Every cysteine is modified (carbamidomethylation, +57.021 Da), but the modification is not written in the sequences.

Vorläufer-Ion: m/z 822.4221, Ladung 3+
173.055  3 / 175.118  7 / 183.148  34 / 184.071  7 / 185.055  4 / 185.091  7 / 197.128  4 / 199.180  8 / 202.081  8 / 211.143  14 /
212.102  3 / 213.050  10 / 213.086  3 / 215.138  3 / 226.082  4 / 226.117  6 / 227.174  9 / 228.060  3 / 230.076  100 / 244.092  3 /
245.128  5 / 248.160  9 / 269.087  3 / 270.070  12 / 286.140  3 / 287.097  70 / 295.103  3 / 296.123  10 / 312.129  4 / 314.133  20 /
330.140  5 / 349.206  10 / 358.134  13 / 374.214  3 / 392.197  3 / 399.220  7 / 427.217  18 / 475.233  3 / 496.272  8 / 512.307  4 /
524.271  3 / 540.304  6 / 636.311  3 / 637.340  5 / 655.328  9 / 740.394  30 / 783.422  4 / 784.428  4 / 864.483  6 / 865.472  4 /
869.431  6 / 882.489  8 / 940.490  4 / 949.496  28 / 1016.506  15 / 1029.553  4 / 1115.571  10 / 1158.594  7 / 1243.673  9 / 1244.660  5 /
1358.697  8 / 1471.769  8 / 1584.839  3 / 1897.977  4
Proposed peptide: NDGAPIPSEILDKVFEPFFTTK (0.99)
Chemical formula: C115H173N25O35
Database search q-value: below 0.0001
Protein: histidine kinase (NITMOv2_0569, A0A0K2G7U8)
Protein's organism: Nitrospira moscoviensis
Annotation:
173.055,int(DG)
183.148,int(PI-28)
185.091,int(PS)
199.180,int(IL-28)
202.081,a2
211.143,int(PI)
213.050,b2-17
226.117,int(GAP)
227.174,int(IL)
230.076,b2
244.092,int(DGA)
245.128,int(PF)
248.160,y2
269.087,b3-18
270.070,b3-17
287.097,b3
296.123,int(PSE-18)
314.133,int(PSE)
330.140,a4
349.206,y3
358.134,b4
392.197,int(PFF)
427.217,int(IPSE)
496.272,y4
524.271,int(PIPSE)
540.304,int(PSEIL)
655.328,int(PSEILD)
740.394,y6
784.428,y13-17(2+)
869.431,y7
940.490,y16-18(2+)
949.496,y16(2+)
1016.506,y8
1115.571,y9
1243.673,y10
1358.697,y11
1471.769,y12
1584.839,y13
1897.977,y16

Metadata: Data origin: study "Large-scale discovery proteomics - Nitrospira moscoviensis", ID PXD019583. This sample is of Nitrospira moscoviensis origin. The sample: run type: fraction series; strain: M-1; genome: NZ_CP011801.1; material: cells; medium: NOB mineral salts medium with nitrite; setting: membrane bioreactor, steady state; extract: soluble protein fraction, high pH reversed-phase fractionated; fraction: high pH fraction 8. Protease for the digest: trypsin. The mass spectrometer used for acquisition was Q Exactive.